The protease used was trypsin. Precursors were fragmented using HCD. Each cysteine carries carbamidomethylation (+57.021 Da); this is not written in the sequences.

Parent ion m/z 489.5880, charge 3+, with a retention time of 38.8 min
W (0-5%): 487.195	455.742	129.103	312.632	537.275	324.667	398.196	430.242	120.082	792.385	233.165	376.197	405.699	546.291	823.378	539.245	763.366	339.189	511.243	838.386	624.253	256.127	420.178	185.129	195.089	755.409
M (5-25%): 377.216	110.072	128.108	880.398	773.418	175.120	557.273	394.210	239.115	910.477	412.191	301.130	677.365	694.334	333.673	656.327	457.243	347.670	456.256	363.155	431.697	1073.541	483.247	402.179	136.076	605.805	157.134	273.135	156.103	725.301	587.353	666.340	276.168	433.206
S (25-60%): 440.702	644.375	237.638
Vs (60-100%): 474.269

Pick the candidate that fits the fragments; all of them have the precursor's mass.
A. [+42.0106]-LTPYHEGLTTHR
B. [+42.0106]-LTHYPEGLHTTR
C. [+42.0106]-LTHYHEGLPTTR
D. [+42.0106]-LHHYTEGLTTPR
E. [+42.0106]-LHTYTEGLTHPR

The answer is [+42.0106]-LTHYHEGLPTTR, option C. Count of matched b and y ions: 5 for A, 12 for B, 23 for C, 14 for D and 9 for E.

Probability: 99%
Identified fragments: y4 at 474.27; b7^2+ at 440.70; y6 at 644.38; y4^2+ at 237.64; y3 at 377.22; imm. H at 110.07; a1 at 128.11; b7 at 880.40; y7 at 773.42; y1 at 175.12; b4 at 557.27; b3 at 394.21; internal TH at 239.12; y8 at 910.48; b6^2+ at 412.19; internal HY at 301.13; b5 at 694.33; y11^2+ at 656.33; y4-NH3 at 457.24; b5^2+ at 347.67; y4-H2O at 456.26; b7-H2O^2+ at 431.70; y9 at 1073.54; internal THY at 402.18; imm. Y at 136.08; y10^2+ at 605.81; internal HY-CO at 273.14; b1 at 156.10; y5 at 587.35; a5 at 666.34; y2 at 276.17; internal YHEG at 487.20; y8^2+ at 455.74; y9^2+ at 537.28; b3-H2O at 376.20; b6 at 823.38; y7-H2O at 755.41